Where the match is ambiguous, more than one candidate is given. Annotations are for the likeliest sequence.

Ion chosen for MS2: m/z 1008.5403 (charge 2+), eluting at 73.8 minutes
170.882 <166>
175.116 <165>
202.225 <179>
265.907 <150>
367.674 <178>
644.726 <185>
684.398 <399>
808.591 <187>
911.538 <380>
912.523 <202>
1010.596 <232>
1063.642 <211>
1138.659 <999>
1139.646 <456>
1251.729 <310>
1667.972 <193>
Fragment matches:
175.116 y1
684.398 y6
911.538 y8
1010.596 y9
1138.659 y11
1251.729 y12
1063.642 y10-H2O
Sequence: YVNEGTTLGAVNLPEVALR 90%
Bonds covered: 6 of 18; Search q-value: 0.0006; Taxon: Aspergillus brasiliensis; Measured neutral mass: 2015.066 Da; Residues the ladder does not order: Y1-T7, G9-A10, N12-L13, P14-L18

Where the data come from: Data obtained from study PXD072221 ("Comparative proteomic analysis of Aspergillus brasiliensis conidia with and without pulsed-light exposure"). This sample is of Aspergillus brasiliensis CBS 101740 origin. The proteins were cleaved with trypsin. The spectra were recorded on Q Exactive HF.